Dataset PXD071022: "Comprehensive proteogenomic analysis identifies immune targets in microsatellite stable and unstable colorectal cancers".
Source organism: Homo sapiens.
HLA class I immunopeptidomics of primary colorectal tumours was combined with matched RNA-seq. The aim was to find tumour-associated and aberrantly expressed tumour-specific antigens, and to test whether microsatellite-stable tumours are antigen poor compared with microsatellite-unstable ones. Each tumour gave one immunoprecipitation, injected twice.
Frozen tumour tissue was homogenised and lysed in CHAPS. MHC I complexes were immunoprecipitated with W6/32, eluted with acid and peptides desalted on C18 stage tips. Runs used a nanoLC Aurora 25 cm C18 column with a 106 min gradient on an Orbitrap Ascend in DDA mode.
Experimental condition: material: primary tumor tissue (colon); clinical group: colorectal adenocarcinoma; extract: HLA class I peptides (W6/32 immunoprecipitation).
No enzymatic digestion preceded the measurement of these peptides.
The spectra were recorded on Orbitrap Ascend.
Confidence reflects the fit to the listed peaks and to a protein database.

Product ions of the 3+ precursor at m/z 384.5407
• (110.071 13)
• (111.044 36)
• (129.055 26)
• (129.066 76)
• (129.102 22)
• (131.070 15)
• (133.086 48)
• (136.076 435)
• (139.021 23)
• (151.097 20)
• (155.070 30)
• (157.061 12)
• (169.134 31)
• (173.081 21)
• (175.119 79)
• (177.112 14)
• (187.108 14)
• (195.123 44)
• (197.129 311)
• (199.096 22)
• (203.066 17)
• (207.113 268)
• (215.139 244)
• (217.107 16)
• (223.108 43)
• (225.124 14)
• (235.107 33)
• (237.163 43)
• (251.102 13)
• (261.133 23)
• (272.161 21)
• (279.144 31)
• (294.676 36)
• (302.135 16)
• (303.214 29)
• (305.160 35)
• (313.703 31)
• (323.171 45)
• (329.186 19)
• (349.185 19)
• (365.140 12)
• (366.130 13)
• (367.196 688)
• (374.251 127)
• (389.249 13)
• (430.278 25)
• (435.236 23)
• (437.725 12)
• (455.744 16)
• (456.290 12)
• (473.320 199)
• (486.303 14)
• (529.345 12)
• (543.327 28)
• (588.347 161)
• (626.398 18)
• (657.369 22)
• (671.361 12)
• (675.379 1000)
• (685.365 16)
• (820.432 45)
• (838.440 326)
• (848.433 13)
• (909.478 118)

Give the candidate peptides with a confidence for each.
EIAYSDVAKR (prob. 99%)

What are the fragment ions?
y1 +R = 175.119, y2 +K = 303.214, y3 +A = 374.251, y4 +V = 473.320, y4^2 = 237.163, y5 +D = 588.347, y5^2 = 294.676, y6 +S = 675.379, y7 +Y = 838.440, y8 +A = 909.478, y4-NH3 = 456.290, y6-H2O = 657.369, y6-H2O^2 = 329.186, y7-H2O = 820.432, b2-H2O = 225.124, a2 = 215.139, SD internal = 203.066, AY-CO internal = 207.113, YS-CO internal = 223.108, AY internal = 235.107, YS internal = 251.102, SDV internal = 302.135, YSD internal = 366.130, Imm-Y = 136.076

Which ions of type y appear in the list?
y1, y2, y3, y4, y5, y6, y7 and y8.

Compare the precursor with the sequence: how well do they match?
The error is +1.8 ppm, given a calculated m/z of 384.5400.

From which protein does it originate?
Chloride intracellular channel protein 4 (CLIC4, Q9Y696), residues 241 to 250.

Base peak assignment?
The peak at m/z 675.379 is y6: the last 6 residues (SDVAKR), charge 1+.